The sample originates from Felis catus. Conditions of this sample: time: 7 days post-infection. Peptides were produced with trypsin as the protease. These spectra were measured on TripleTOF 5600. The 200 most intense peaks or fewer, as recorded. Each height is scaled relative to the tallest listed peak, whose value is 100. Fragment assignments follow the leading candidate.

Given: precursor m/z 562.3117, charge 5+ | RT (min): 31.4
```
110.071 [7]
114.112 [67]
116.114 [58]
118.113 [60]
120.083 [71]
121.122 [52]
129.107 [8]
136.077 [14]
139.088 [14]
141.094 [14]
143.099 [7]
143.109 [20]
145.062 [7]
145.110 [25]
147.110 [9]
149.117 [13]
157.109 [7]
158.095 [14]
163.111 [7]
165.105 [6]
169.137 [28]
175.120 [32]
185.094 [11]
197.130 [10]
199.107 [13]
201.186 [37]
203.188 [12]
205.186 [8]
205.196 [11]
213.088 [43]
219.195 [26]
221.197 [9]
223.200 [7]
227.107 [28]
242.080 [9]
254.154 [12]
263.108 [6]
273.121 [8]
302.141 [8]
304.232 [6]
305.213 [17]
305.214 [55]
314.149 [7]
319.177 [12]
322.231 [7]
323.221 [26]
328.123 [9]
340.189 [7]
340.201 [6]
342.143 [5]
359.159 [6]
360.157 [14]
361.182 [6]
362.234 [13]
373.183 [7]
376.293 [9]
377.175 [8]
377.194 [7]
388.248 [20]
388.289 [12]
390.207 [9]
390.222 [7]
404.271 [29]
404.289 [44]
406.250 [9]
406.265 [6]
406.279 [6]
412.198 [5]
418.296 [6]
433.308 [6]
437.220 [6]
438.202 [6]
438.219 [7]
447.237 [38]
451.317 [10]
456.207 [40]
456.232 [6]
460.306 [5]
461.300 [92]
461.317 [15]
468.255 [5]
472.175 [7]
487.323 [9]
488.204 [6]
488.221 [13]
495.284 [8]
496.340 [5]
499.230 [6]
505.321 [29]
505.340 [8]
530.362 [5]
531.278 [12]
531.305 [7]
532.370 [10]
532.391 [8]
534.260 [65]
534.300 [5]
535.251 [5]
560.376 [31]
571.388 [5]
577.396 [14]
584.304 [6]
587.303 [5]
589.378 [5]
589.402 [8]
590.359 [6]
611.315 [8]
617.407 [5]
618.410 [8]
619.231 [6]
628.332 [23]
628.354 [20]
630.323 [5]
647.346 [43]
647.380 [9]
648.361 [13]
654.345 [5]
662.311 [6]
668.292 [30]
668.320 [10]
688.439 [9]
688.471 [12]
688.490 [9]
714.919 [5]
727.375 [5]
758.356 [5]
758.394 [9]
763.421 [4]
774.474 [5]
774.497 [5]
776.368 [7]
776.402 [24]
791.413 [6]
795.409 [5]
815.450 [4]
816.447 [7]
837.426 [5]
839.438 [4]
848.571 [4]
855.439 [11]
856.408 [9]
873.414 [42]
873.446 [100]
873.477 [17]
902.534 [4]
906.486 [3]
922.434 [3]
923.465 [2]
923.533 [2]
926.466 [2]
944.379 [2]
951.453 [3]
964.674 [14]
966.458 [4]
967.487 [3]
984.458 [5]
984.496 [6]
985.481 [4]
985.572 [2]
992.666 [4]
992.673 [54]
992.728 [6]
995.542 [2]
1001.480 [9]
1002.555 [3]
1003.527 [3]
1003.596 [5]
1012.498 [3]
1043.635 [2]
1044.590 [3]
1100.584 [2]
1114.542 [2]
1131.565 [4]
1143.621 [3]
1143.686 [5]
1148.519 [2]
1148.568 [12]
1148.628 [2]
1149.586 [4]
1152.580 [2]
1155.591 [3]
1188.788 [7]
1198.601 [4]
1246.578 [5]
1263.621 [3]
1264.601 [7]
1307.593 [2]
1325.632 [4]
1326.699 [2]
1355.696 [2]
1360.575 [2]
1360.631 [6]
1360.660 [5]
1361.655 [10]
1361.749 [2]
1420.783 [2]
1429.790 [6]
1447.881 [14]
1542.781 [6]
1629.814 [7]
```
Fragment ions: y1 at 175.120; y3 at 319.177; y4 at 390.207; y5 at 447.237; y6 at 534.260; y7 at 647.346; y8 at 776.402; y9 at 873.446; y9(2+) at 437.220; y11 at 1148.568; y12 at 1263.621; y13 at 1360.660; b1 at 404.289; b2 at 461.300; b3 at 560.376; b4 at 992.673; b6 at 1188.788; b9 at 1447.881; y1-18 at 157.109; y1-17 at 158.095; y3-17 at 302.141; y4-17 at 373.183; y7-17 at 630.323; y8-18 at 758.394; y9-18 at 855.439; y9-17 at 856.408; y10-17 at 984.496; y11-17 at 1131.565; y12-17 at 1246.578; a1 at 376.293; a2 at 433.308; a3 at 532.370; a4 at 964.674; int(SGAG) at 273.121; int(PEL) at 340.189; int(VGSD) at 359.159; int(PDF) at 360.157; int(PVGSD) at 456.207; int(GVK[iTRAQ8plex]) at 589.402; tag ion at 305.214; reporter at 114.112; reporter at 116.114; reporter at 118.113; reporter at 121.122
Matches:
  [iTRAQ8plex]-VGVK[iTRAQ8plex]PVGSDPDFQPELSGAGSR 0.99
Modified residues: an iTRAQ 8-plex tag on the N-terminus and an iTRAQ 8-plex tag on K4 | Elemental formula: C109[13C]14H199N33[15N]2O39 | Calculated monoisotopic mass: 2806.5075 Da | Mass error: +5.2 ppm | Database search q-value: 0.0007 | Precursor neutral mass: 2806.522 Da | Order taken from the database: P5-V6, G7-D9, F12-Q13, G20-S21